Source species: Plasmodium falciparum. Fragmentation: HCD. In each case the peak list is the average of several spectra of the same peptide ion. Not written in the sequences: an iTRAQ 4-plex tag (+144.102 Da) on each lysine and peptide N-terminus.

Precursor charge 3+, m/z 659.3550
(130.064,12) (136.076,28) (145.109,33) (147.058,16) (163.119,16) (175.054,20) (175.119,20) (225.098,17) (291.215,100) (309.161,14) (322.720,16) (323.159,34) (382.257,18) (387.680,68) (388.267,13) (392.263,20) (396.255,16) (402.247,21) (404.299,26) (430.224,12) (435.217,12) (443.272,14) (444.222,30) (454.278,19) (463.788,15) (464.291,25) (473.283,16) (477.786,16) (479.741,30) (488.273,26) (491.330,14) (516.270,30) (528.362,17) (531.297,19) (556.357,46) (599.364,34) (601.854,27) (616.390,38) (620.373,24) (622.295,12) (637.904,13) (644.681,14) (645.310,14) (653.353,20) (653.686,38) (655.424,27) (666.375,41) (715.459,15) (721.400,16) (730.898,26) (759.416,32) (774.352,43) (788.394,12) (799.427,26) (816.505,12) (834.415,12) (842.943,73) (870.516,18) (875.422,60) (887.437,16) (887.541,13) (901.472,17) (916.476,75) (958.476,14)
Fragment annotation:
175.119,y(1) +R
616.390,y(5)
715.459,y(6) +V
816.505,y(7) +T
887.541,y(8) +A
601.854,y(11)^2+ +IAM
666.375,y(12)^2+ +E
730.898,y(13)^2+ +E
799.427,y(14)^2+ +H
842.943,y(15)^2+ +S
516.270,b(3) +FSH
645.310,b(4) +E
323.159,b(4)^2+
774.352,b(5) +E
387.680,b(5)^2+
887.437,b(6) +I
444.222,b(6)^2+
958.476,b(7) +A
479.741,b(7)^2+
901.472,b(15)^2+
599.364,y(5)-NH3
870.516,y(8)-NH3
435.217,b(6)-H2O^2+
622.295,b(10)-H2O^2+
488.273,a(3)
653.353,precursor-H2O^3+
225.098,SH internal
145.109,intact tag
653.686,precursor-H2O^3+ 13C
Proposed peptide: FSHEEIAMATVTALRR (0.99)
Chemical formula: C83[13C]3H142N25[15N]O25S
Matched intensity: 49%
Bond coverage: 12 of 15